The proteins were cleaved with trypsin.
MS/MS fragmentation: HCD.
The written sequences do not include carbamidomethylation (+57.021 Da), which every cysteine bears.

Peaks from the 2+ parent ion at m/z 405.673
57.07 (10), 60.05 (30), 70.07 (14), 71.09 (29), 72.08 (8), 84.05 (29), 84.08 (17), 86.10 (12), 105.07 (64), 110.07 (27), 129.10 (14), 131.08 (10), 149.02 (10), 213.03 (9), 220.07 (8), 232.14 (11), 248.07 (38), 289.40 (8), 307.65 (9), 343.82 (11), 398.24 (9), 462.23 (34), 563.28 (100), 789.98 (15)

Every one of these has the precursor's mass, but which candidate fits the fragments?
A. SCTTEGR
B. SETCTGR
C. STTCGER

The answer is SCTTEGR, option A. Counting the matched b and y ions gives 4 for A, 1 for B and 0 for C.

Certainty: 0.90
Peaks accounted for:
a1 60.05
imm E-H2O 84.05
a2 220.07
y2 232.14
b2 248.07
y4 462.23
y5 563.28